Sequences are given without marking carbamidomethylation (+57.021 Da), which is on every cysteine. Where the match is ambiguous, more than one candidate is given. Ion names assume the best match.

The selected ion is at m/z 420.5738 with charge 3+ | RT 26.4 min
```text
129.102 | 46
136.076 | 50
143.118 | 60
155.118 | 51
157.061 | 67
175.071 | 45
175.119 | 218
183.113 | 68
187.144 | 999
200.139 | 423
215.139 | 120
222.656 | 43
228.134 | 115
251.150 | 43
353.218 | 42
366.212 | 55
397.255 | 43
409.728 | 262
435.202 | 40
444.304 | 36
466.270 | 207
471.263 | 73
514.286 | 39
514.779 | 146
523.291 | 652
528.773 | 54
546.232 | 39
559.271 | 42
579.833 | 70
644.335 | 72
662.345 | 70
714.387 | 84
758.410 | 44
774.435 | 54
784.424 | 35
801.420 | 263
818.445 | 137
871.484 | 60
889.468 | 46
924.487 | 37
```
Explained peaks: 175.119 [y1], 444.304 [y3], 222.656 [y3++], 366.212 [y6++], 818.445 [y7], 409.728 [y7++], 466.270 [y8++], 523.291 [y9++], 579.833 [y10++], 215.139 [b2], 714.387 [y6-NH3], 801.420 [y7-NH3], 514.286 [y9-H2O++], 514.779 [y9-NH3++], 187.144 [a2], 200.139 [LN-CO internal], 228.134 [LN internal]
Putative IDs:
1. TLNISGTELRR [high, 99%]
Monoisotopic mass: 1258.6993 Da; Mass error: +0.2 ppm; Matched intensity: 77%; Cleavages seen: 7 of 10; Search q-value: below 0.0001; Source protein: Sulfate adenylyltransferase (MET3, P08536); Protein positions: 353-363; Protein's organism: Saccharomyces cerevisiae; Residues the ladder does not order: G6-E8, L9-R10

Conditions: Species sampled: Saccharomyces cerevisiae. Experimental condition: method: Orbitrap Fusion Lumos, C-terminal FLAG tag dataset. The protein sample was treated with trypsin for digestion.